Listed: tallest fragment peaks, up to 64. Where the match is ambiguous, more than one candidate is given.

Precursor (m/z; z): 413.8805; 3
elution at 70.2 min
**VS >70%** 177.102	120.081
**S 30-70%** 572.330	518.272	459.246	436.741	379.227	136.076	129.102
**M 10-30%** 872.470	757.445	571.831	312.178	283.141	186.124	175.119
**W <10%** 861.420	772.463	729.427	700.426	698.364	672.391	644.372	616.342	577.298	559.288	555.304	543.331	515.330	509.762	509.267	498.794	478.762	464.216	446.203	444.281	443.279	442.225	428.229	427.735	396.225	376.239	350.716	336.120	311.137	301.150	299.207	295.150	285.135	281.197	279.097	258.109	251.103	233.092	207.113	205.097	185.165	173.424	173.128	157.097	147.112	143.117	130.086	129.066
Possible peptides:
1. GFYDGKIFHR (prob. 99%)
Modified residues: none
Formula: C59H82N16O14
Calculated monoisotopic mass: 1238.6196 Da
Error: +0.0 ppm
Backbone bonds with an ion: 8 of 9
Observed mass: 1238.620 Da
Order not shown by the fragments: G1-F2
Peak labels: 120.08 is imm F; 136.08 is imm Y; 175.12 is y1; 177.10 is a2; 186.12 is int. GK; 205.10 is b2; 251.10 is int. YD-CO; 279.10 is int. YD; 283.14 is int. FY-CO; 285.14 is int. FH; 295.15 is y2-NH3; 299.21 is int. GKI; 301.15 is int. DGK; 311.14 is int. FY; 312.18 is y2; 336.12 is int. YDG; 350.72 is y5++; 379.23 is y6++; 427.74 is y7-H2O++; 428.23 is y7-NH3++; 436.74 is y7++; 459.25 is y3; 464.22 is int. YDGK; 509.27 is y8-H2O++; 509.76 is y8-NH3++; 518.27 is y8++; 555.30 is y4-NH3; 572.33 is y4; 700.43 is y5; 757.45 is y6; 872.47 is y7

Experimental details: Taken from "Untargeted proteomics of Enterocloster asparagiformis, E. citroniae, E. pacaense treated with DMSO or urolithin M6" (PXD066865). Digestion was done with trypsin. The mass spectrometer used for acquisition was Orbitrap Fusion.